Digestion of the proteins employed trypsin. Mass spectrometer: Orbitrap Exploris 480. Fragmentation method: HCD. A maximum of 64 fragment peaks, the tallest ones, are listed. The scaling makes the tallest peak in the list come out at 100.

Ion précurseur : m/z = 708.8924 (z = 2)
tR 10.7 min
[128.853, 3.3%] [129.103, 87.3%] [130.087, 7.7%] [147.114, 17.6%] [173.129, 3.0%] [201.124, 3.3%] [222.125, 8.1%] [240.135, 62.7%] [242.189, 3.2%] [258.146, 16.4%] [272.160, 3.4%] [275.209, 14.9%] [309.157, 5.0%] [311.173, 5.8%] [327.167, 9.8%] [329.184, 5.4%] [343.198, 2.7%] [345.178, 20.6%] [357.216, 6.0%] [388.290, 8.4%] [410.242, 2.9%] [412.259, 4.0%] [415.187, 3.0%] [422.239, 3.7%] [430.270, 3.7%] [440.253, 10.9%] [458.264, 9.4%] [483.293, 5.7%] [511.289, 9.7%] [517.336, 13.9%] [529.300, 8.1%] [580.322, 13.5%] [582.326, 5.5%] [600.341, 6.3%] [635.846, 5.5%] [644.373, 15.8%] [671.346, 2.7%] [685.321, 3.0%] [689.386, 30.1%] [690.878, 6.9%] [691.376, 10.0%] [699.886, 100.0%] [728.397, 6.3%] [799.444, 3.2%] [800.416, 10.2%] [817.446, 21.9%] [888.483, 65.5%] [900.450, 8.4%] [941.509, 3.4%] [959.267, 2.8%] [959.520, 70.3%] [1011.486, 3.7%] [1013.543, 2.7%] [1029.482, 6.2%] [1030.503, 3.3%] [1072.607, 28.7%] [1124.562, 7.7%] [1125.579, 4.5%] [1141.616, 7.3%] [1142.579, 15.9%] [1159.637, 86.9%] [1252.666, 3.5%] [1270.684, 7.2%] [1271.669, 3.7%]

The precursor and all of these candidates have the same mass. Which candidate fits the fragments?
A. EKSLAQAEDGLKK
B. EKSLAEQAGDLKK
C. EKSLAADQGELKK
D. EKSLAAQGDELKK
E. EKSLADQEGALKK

Answer: D
Match counts for b and y ions: 20 for A, 17 for B, 21 for C, 23 for D and 17 for E.

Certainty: 99%
Peak annotations:
| m/z | ion |
|---|---|
| 147.114 | y1 |
| 275.209 | y2 |
| 388.290 | y3 |
| 517.336 | y4 |
| 689.386 | y6 |
| 817.446 | y7 |
| 888.483 | y8 |
| 959.520 | y9 |
| 1072.607 | y10 |
| 1159.637 | y11 |
| 580.322 | y11^2+ |
| 644.373 | y12^2+ |
| 258.146 | b2 |
| 345.178 | b3 |
| 458.264 | b4 |
| 529.300 | b5 |
| 600.341 | b6 |
| 728.397 | b7 |
| 900.450 | b9 |
| 1029.482 | b10 |
| 1142.579 | b11 |
| 1270.684 | b12 |
| 635.846 | b12^2+ |
| 129.103 | y1-H2O |
| 130.087 | y1-NH3 |
| 799.444 | y7-H2O |
| 800.416 | y7-NH3 |
| 941.509 | y9-H2O |
| 1141.616 | y11-H2O |
| 240.135 | b2-H2O |
| 327.167 | b3-H2O |
| 440.253 | b4-H2O |
| 511.289 | b5-H2O |
| 582.326 | b6-H2O |
| 1011.486 | b10-H2O |
| 1124.562 | b11-H2O |
| 1252.666 | b12-H2O |
| 430.270 | a4 |
| 699.886 | parent-H2O^2+ |
| 173.129 | int SL-CO |
| 201.124 | int SL |
| 242.189 | int LK |
| 272.160 | int SLA |
| 343.198 | int SLAA |
| 415.187 | int GDEL |